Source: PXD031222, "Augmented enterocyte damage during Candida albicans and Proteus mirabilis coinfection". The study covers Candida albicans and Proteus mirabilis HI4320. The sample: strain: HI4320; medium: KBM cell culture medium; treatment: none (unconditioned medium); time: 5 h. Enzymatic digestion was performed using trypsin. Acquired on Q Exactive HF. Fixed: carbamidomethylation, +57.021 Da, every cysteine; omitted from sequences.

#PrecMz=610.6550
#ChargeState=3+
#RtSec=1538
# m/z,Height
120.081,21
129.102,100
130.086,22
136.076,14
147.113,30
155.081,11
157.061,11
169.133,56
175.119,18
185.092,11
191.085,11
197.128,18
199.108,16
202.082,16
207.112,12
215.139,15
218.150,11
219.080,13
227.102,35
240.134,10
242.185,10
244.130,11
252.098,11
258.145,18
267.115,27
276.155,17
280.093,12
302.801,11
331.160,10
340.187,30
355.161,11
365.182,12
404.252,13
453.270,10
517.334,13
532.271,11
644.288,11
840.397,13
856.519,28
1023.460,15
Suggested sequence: SDKSPEQTTPEILKEK - probable
Modified residues: none
Theoretical neutral mass: 1828.9418 Da
Precursor error: +0.7 ppm
Explained intensity: 42%
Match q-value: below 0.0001
Source protein: Iron-sulfur cluster carrier protein (PMI0648, B4ESY7)
Location: 2-17
Organism: Proteus mirabilis
Interpreted peaks: 129.102 y1-H2O, 147.113 y1, 340.187 int PEI, 856.519 y7, 130.086 y1-NH3, 258.145 y2-H2O, 276.155 y2, 517.334 y4, 404.252 y3, 644.288 b6, 355.161 int PEQ, 331.160 b3, 453.270 int PEIL